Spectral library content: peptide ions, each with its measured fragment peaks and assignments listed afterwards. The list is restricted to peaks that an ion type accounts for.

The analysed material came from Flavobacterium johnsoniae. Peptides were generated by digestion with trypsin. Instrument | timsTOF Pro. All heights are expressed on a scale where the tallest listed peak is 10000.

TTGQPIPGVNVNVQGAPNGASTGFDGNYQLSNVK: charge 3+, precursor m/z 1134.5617
(360.226, 260) [y3]
(388.176, 1393) [b4]
(447.255, 1256) [y4]
(485.230, 278) [b5]
(570.321, 495) [a6]
(598.320, 10000) [b6]
(688.406, 466) [y6]
(851.461, 1030) [b9]
(926.437, 1262) [y18-NH3²⁺]
(934.944, 981) [y18²⁺]
(965.496, 604) [b10]
(998.975, 876) [y20²⁺]
(1137.534, 944) [y10]
(1277.673, 1041) [b13]
(1341.633, 368) [y12]
(1402.686, 2155) [y28²⁺]
(1403.184, 6050) [y28²⁺ M+1]
(1405.753, 595) [b14]
(1529.750, 1843) [y14]
(1533.793, 2419) [b16]
(1868.880, 8198) [y18]
(1872.945, 2097) [b20]
(1939.877, 570) [y19]
(2042.985, 847) [b22-H2O]
(2338.119, 1775) [y23]
(2551.207, 1116) [b27]
(2786.307, 1127) [y28-H2O]
(3014.501, 1653) [y30]
Probability correct: 99%

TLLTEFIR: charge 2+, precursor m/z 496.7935
(328.226, 175) [b3]
(418.240, 543) [y3-NH3]
(435.276, 401) [y3]
(564.314, 1938) [y4]
(647.348, 208) [y5-H2O]
(665.363, 7847) [y5]
(760.425, 1260) [y6-H2O]
(778.444, 10000) [y6]
(891.532, 600) [y7]
Probability correct: 99%

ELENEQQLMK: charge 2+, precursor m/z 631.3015
(215.135, 2814) [a2]
(225.121, 3476) [b2-H2O]
(243.130, 4778) [b2]
(391.236, 7108) [y3]
(519.293, 4009) [y4]
(597.254, 4452) [b5-H2O]
(615.257, 5686) [b5]
(647.348, 6772) [y5]
(776.392, 6027) [y6]
(873.417, 4683) [y7-NH3]
(890.439, 6922) [y7]
(1019.494, 10000) [y8]
Probability correct: 90%